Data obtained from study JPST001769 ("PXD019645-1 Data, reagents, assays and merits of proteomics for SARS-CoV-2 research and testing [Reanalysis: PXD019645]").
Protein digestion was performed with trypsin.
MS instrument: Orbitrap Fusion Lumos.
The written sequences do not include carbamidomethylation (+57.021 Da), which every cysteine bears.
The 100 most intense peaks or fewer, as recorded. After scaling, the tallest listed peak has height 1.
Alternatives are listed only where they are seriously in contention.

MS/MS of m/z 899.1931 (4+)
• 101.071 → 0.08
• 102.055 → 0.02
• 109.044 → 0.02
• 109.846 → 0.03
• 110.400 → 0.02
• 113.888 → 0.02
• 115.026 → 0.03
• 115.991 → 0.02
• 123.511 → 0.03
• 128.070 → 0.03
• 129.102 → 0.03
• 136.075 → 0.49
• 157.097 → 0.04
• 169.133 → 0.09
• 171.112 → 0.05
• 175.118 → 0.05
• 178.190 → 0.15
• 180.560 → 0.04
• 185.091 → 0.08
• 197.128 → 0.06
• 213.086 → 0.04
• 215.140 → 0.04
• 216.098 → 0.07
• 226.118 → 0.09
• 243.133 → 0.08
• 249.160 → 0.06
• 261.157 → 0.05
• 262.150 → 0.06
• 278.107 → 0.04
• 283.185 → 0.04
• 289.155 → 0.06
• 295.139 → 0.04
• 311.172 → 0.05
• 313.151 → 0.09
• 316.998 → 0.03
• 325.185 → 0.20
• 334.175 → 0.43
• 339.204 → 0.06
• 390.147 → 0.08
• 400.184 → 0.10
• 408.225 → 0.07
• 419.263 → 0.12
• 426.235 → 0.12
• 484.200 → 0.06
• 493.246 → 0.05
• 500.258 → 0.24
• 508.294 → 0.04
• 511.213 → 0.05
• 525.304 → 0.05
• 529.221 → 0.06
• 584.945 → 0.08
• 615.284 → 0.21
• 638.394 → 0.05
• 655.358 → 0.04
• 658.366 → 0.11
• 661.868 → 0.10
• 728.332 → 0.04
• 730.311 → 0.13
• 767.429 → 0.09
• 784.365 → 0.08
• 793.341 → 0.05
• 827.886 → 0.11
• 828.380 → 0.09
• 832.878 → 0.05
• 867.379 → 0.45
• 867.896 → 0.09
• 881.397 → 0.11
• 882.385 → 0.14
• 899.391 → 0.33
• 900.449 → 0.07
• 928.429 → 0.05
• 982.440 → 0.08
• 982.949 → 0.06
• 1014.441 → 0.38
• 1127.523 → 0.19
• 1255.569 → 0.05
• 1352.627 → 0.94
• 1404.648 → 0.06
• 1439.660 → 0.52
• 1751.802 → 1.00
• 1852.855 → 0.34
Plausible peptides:
#1 LGYLPVQTVLEGDNLETPSQSPQLFHDDTHSR | 99%
Theoretical neutral mass: 3592.7434 Da | Explained intensity: 74% | Backbone bonds with an ion: 17 of 31
Annotation: 101.071 -> immonium Q, 102.055 -> immonium E, 136.075 -> immonium Y, 157.097 -> PS-CO internal, 169.133 -> PV-CO internal, 171.112 -> b(2), 175.118 -> y(1), 185.091 -> PS internal, 197.128 -> PV internal, 215.140 -> LE-CO internal, 216.098 -> SQ internal, 226.118 -> PQ internal, 243.133 -> LE internal, 261.157 -> LF internal, 262.150 -> y(2), 295.139 -> PSQ-H2O internal, 313.151 -> PSQ internal, 325.185 -> PVQ internal, 334.175 -> b(3), 339.204 -> PQL internal, 400.184 -> GDNL internal, 426.235 -> PVQT internal, 500.258 -> y(4), 525.304 -> PVQTV internal, 615.284 -> y(5), 730.311 -> y(6), 784.365 -> y(13)(2+), 827.886 -> y(14)(2+), 828.380 -> y(14)(2+) M+1, 867.379 -> y(7), 867.896 -> y(15)-NH3(2+), 982.440 -> y(17)-H2O(2+), 982.949 -> y(17)-H2O(2+) M+1, 1014.441 -> y(8), 1127.523 -> y(9), 1255.569 -> y(10), 1352.627 -> y(11), 1439.660 -> y(12), 1751.802 -> y(15), 1852.855 -> y(16)